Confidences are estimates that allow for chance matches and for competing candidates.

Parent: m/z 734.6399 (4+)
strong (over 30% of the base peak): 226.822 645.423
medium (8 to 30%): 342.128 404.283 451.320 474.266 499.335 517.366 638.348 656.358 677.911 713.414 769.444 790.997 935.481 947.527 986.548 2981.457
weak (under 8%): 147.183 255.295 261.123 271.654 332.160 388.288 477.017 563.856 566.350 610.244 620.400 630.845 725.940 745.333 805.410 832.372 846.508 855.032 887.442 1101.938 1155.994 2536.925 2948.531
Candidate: [TMTpro]-SYTLPSLPYAYDALEPHFDK[TMTpro] (high)
Modified residues: a TMTpro tag on the N-terminus and a TMTpro tag on K20
Elemental formula: C126[13C]14H205N25[15N]4O39
Calculated mass: 2934.5301 Da
Precursor error: +0.1 ppm
Matched intensity: 29%
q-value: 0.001
Residues whose order the peaks leave open: S1-T3, P5-L7, P8-Y9, A10-D12, A13-E15, P16-H17
Assigned peaks: {"y1": 451.320, "y2": 566.350, "y3": 713.414, "y5": 947.527, "y5(2+)": 474.266, "y8(2+)": 630.845, "y11(2+)": 805.410, "y13(2+)": 935.481, "b3": 656.358, "b4": 769.444, "b3-18": 638.348, "internal-PYA": 332.160}

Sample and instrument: Digestion was done with trypsin. Data acquired on Orbitrap Fusion Lumos.